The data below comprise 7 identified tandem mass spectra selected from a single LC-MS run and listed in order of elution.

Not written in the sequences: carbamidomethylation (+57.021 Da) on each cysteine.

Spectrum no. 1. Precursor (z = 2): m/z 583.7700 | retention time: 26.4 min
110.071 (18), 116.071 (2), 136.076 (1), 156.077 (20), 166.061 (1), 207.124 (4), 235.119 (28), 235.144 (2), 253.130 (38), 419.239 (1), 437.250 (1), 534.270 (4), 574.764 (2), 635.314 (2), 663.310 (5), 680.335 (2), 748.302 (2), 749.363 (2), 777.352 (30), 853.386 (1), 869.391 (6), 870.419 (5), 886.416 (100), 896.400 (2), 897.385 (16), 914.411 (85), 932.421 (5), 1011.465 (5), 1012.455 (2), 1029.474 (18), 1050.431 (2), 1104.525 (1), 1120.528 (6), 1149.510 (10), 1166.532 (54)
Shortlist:
- VYRDENHPH - secure
Precursor error: -0.9 ppm
Observed mass: 1165.525 Da
Identified fragments:
110.071 18 H immonium
116.071 2 none
136.076 1 Y immonium
156.077 20 y_1+
166.061 1 none
207.124 4 none
235.119 28 y_2-H2O+
235.144 2 a_2+
253.130 38 y_2+
419.239 1 b_3+
437.250 1 none
534.270 4 b_4+
574.764 2 precursor-H2O++
635.314 2 a_5+
663.310 5 b_5+
680.335 2 none
748.302 2 y_6+
749.363 2 a_6+
777.352 30 b_6+
853.386 1 none
869.391 6 none
870.419 5 none
886.416 100 a_7+
896.400 2 b_7-H2O+
897.385 16 b_7-NH3+
914.411 85 b_7+
932.421 5 none
1011.465 5 b_8+
1012.455 2 none
1029.474 18 none
1050.431 2 y_8-NH3+
1104.525 1 none
1120.528 6 none
1149.510 10 none
1166.532 54 precursor+

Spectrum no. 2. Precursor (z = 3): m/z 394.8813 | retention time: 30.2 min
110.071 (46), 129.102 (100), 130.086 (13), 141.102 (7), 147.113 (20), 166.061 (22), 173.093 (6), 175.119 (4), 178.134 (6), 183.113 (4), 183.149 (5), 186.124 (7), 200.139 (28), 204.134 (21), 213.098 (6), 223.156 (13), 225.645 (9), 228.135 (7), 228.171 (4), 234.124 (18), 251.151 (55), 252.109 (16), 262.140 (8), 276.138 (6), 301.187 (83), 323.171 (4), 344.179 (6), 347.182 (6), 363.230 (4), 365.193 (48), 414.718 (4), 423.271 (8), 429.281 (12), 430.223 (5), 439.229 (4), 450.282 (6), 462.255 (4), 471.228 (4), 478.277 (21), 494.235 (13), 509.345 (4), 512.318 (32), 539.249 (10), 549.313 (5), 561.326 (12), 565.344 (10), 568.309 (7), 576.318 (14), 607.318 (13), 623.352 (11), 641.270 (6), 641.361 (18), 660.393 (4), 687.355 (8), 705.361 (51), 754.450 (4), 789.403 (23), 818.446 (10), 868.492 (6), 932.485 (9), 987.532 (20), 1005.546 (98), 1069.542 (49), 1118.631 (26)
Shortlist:
- LHNIEM[Oxidation]KPGK - secure
Precursor error: -0.5 ppm
Observed mass: 1181.622 Da
Identified fragments:
110.071 46 H immonium
129.102 100 y_1-H2O+
130.086 13 y_1-NH3+
141.102 7 none
147.113 20 y_1+
166.061 22 none
173.093 6 none
175.119 4 none
178.134 6 none
183.113 4 none
183.149 5 none
186.124 7 y_2-H2O+
200.139 28 internal NI-CO
204.134 21 y_2+
213.098 6 none
223.156 13 a_2+
225.645 9 none
228.135 7 internal NI
228.171 4 none
234.124 18 none
251.151 55 b_2+
252.109 16 internal HN
262.140 8 none
276.138 6 internal M[Oxidation]K
301.187 83 y_3+
323.171 4 none
344.179 6 y_6-H2O++
347.182 6 b_3-H2O+
363.230 4 none
365.193 48 b_3+
414.718 4 none
423.271 8 none
429.281 12 y_4+
430.223 5 none
439.229 4 none
450.282 6 a_4+
462.255 4 none
471.228 4 none
478.277 21 b_4+
494.235 13 internal HNIE
509.345 4 none
512.318 32 y_5-CH4SO+
539.249 10 none
549.313 5 none
561.326 12 none
565.344 10 none
568.309 7 none
576.318 14 y_5+
607.318 13 b_5+
623.352 11 none
641.270 6 none
641.361 18 y_6-CH4SO+
660.393 4 none
687.355 8 y_6-H2O+
705.361 51 y_6+
754.450 4 y_7-CH4SO+
789.403 23 none
818.446 10 y_7+
868.492 6 y_8-CH4SO+
932.485 9 y_8+
987.532 20 none
1005.546 98 y_9-CH4SO+
1069.542 49 y_9+
1118.631 26 none

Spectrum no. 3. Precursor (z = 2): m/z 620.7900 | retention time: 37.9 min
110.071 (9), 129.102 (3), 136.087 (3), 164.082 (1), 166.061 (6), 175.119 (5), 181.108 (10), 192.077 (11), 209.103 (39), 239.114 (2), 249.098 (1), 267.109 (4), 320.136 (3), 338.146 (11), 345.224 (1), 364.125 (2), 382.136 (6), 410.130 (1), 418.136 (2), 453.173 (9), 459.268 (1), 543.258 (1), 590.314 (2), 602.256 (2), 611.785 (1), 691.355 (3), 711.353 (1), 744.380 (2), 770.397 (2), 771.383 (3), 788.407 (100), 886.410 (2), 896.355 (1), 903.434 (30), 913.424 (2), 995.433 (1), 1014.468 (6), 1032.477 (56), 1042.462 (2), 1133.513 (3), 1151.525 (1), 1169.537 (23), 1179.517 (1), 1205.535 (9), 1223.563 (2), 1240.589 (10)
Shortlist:
- AHEDPTMNVAR - secure
Precursor error: -0.9 ppm
Observed mass: 1239.565 Da
Identified fragments:
110.071 9 H immonium
129.102 3 none
136.087 3 none
164.082 1 none
166.061 6 none
175.119 5 y_1+
181.108 10 a_2+
192.077 11 none
209.103 39 b_2+
239.114 2 internal HE-CO
249.098 1 internal HE-H2O
267.109 4 internal HE
320.136 3 b_3-H2O+
338.146 11 b_3+
345.224 1 y_3+
364.125 2 internal HED-H2O
382.136 6 internal HED
410.130 1 none
418.136 2 none
453.173 9 b_4+
459.268 1 y_4+
543.258 1 internal PTMNV
590.314 2 y_5+
602.256 2 none
611.785 1 precursor-H2O++
691.355 3 y_6+
711.353 1 none
744.380 2 none
770.397 2 y_7-H2O+
771.383 3 y_7-NH3+
788.407 100 y_7+
886.410 2 y_8-NH3+
896.355 1 b_8+
903.434 30 y_8+
913.424 2 none
995.433 1 b_9+
1014.468 6 y_9-H2O+
1032.477 56 y_9+
1042.462 2 none
1133.513 3 none
1151.525 1 y_10-H2O+
1169.537 23 y_10+
1179.517 1 none
1205.535 9 none
1223.563 2 none
1240.589 10 none

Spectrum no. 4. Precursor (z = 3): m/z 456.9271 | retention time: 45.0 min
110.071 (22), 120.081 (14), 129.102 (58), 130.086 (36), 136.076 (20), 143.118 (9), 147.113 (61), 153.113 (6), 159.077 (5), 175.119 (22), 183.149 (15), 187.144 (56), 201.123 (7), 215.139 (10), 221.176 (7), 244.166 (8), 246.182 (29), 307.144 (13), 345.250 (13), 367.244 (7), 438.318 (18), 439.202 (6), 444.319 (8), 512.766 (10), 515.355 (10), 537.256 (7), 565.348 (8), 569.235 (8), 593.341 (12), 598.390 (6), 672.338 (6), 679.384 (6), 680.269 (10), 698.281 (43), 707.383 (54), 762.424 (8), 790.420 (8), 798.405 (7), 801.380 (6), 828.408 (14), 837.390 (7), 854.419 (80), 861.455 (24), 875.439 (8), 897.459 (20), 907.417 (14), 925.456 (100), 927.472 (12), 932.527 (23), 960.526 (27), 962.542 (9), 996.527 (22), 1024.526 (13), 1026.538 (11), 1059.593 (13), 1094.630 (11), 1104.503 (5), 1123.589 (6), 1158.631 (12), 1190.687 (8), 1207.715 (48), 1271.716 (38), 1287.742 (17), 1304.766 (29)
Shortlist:
- PLRPENM[Oxidation]AVVVK - secure
Precursor error: -0.0 ppm
Observed mass: 1367.759 Da
Identified fragments:
110.071 22 none
120.081 14 none
129.102 58 y_1-H2O+
130.086 36 y_1-NH3+
136.076 20 none
143.118 9 none
147.113 61 y_1+
153.113 6 none
159.077 5 none
175.119 22 b_3-H2O++
183.149 15 a_2+
187.144 56 none
201.123 7 none
215.139 10 none
221.176 7 none
244.166 8 none
246.182 29 y_2+
307.144 13 none
345.250 13 y_3+
367.244 7 b_3+
438.318 18 none
439.202 6 none
444.319 8 y_4+
512.766 10 b_9++
515.355 10 y_5+
537.256 7 none
565.348 8 a_5+
569.235 8 none
593.341 12 b_5+
598.390 6 y_6-CH4SO+
672.338 6 none
679.384 6 a_6+
680.269 10 none
698.281 43 none
707.383 54 b_6+
762.424 8 none
790.420 8 b_7-CH4SO+
798.405 7 none
801.380 6 none
828.408 14 none
837.390 7 b_7-NH3+
854.419 80 b_7+
861.455 24 b_8-CH4SO+
875.439 8 none
897.459 20 a_8+
907.417 14 none
925.456 100 b_8+
927.472 12 none
932.527 23 none
960.526 27 b_9-CH4SO+
962.542 9 none
996.527 22 a_9+
1024.526 13 b_9+
1026.538 11 none
1059.593 13 b_10-CH4SO+
1094.630 11 y_10-CH4SO+
1104.503 5 none
1123.589 6 b_10+
1158.631 12 y_10+
1190.687 8 none
1207.715 48 y_11-CH4SO+
1271.716 38 y_11+
1287.742 17 none
1304.766 29 none

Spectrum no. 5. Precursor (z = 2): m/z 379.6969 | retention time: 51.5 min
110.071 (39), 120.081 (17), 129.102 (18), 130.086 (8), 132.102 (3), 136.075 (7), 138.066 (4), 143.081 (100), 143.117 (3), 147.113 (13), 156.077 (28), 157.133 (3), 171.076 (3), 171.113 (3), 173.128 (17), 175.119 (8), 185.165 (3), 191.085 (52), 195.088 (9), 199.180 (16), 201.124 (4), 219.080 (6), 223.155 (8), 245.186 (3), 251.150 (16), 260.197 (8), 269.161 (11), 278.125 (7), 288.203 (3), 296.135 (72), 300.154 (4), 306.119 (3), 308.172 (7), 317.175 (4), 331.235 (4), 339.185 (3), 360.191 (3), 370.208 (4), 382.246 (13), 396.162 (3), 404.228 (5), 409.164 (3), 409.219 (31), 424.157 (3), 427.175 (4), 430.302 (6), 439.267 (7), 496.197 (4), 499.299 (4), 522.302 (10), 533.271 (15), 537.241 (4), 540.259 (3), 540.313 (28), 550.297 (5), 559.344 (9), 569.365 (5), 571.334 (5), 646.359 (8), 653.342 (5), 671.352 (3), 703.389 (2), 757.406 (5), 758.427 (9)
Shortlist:
- SMTGHLL - probable
Precursor error: -0.0 ppm
Observed mass: 757.379 Da
Identified fragments:
110.071 39 H immonium
120.081 17 none
129.102 18 none
130.086 8 none
132.102 3 y_1+
136.075 7 none
138.066 4 none
143.081 100 none
143.117 3 none
147.113 13 none
156.077 28 none
157.133 3 none
171.076 3 none
171.113 3 none
173.128 17 none
175.119 8 none
185.165 3 none
191.085 52 a_2+
195.088 9 none
199.180 16 none
201.124 4 none
219.080 6 b_2+
223.155 8 none
245.186 3 y_2+
251.150 16 none
260.197 8 none
269.161 11 none
278.125 7 internal TGH-H2O
288.203 3 none
296.135 72 internal TGH
300.154 4 none
306.119 3 none
308.172 7 internal GHL
317.175 4 none
331.235 4 none
339.185 3 none
360.191 3 none
370.208 4 none
382.246 13 y_3+
396.162 3 none
404.228 5 none
409.164 3 none
409.219 31 internal TGHL
424.157 3 none
427.175 4 internal MTGH
430.302 6 none
439.267 7 y_4+
496.197 4 b_5-H2O+
499.299 4 none
522.302 10 y_5-H2O+
533.271 15 none
537.241 4 none
540.259 3 none
540.313 28 y_5+
550.297 5 none
559.344 9 none
569.365 5 none
571.334 5 none
646.359 8 none
653.342 5 y_6-H2O+
671.352 3 y_6+
703.389 2 none
757.406 5 none
758.427 9 none

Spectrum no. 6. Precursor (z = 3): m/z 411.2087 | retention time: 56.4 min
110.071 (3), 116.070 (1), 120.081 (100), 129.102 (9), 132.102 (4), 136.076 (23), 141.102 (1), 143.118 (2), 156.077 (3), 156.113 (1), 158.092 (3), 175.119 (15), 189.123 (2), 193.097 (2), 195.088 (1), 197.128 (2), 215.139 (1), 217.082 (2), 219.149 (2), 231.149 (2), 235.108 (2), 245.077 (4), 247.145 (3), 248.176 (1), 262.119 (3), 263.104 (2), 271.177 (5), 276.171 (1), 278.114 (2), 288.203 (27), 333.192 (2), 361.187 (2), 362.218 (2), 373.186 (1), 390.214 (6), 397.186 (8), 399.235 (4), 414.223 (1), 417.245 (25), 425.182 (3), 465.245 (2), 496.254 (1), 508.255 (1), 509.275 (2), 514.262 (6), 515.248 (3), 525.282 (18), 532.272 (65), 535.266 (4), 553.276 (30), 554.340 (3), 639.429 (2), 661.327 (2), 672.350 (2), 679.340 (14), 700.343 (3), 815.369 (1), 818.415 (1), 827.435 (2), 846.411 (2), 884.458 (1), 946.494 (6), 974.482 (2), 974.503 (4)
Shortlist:
- KFGGYFDELR - secure
Precursor error: +0.8 ppm
Observed mass: 1230.604 Da
Identified fragments:
110.071 3 none
116.070 1 none
120.081 100 F immonium
129.102 9 none
132.102 4 none
136.076 23 Y immonium
141.102 1 none
143.118 2 none
156.077 3 none
156.113 1 none
158.092 3 y_1-NH3+
175.119 15 y_1+
189.123 2 none
193.097 2 none
195.088 1 none
197.128 2 none
215.139 1 none
217.082 2 internal DE-CO
219.149 2 none
231.149 2 none
235.108 2 internal FD-CO
245.077 4 internal DE
247.145 3 none
248.176 1 a_2+
262.119 3 internal FGG
263.104 2 internal FD
271.177 5 y_2-NH3+
276.171 1 b_2+
278.114 2 internal GGY
288.203 27 y_2+
333.192 2 b_3+
361.187 2 none
362.218 2 a_4+
373.186 1 b_4-NH3+
390.214 6 b_4+
397.186 8 none
399.235 4 y_3-H2O+
414.223 1 none
417.245 25 y_3+
425.182 3 internal FGGY
465.245 2 none
496.254 1 none
508.255 1 none
509.275 2 none
514.262 6 y_4-H2O+
515.248 3 y_4-NH3+
525.282 18 a_5+
532.272 65 y_4+
535.266 4 b_5-H2O+
553.276 30 b_5+
554.340 3 none
639.429 2 none
661.327 2 y_5-H2O+
672.350 2 a_6+
679.340 14 y_5+
700.343 3 b_6+
815.369 1 b_7+
818.415 1 none
827.435 2 none
846.411 2 none
884.458 1 none
946.494 6 none
974.482 2 none
974.503 4 none

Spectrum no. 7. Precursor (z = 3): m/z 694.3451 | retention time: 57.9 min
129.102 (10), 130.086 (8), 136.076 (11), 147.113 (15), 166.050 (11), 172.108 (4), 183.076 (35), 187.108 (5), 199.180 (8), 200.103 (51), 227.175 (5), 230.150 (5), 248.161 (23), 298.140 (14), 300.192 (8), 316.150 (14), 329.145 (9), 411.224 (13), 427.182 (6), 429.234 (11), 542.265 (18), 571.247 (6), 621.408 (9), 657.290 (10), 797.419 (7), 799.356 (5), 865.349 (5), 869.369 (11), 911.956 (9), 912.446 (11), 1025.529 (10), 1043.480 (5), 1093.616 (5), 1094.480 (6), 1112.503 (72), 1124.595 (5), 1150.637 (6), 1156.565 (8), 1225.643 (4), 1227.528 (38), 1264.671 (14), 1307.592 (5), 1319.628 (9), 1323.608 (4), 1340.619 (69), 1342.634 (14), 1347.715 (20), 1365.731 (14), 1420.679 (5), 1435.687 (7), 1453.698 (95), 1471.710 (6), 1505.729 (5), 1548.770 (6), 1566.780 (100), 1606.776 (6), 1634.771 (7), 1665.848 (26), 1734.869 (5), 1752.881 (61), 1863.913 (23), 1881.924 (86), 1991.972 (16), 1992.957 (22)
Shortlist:
- AQESVIILDSRPDDMYTK - secure
Precursor error: -0.6 ppm
Observed mass: 2080.013 Da
Identified fragments:
129.102 10 y_1-H2O+
130.086 8 y_1-NH3+
136.076 11 Y immonium
147.113 15 y_1+
166.050 11 none
172.108 4 a_2+
183.076 35 b_2-NH3+
187.108 5 internal SV
199.180 8 internal II-CO
200.103 51 b_2+
227.175 5 internal II
230.150 5 y_2-H2O+
248.161 23 y_2+
298.140 14 internal ESV-H2O
300.192 8 internal SVI
316.150 14 internal ESV
329.145 9 b_3+
411.224 13 y_3+
427.182 6 none
429.234 11 internal ESVI
542.265 18 y_4+
571.247 6 none
621.408 9 none
657.290 10 y_5+
797.419 7 none
799.356 5 none
865.349 5 none
869.369 11 y_7+
911.956 9 none
912.446 11 none
1025.529 10 none
1043.480 5 none
1093.616 5 none
1094.480 6 none
1112.503 72 y_9+
1124.595 5 none
1150.637 6 none
1156.565 8 none
1225.643 4 none
1227.528 38 y_10+
1264.671 14 none
1307.592 5 none
1319.628 9 none
1323.608 4 none
1340.619 69 y_11+
1342.634 14 none
1347.715 20 none
1365.731 14 none
1420.679 5 none
1435.687 7 y_12-H2O+
1453.698 95 y_12+
1471.710 6 none
1505.729 5 none
1548.770 6 y_13-H2O+
1566.780 100 y_13+
1606.776 6 none
1634.771 7 none
1665.848 26 y_14+
1734.869 5 y_15-H2O+
1752.881 61 y_15+
1863.913 23 y_16-H2O+
1881.924 86 y_16+
1991.972 16 y_17-H2O+
1992.957 22 y_17-NH3+

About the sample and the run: Proteolytic enzyme: trypsin. Instrument: Orbitrap Exploris 480.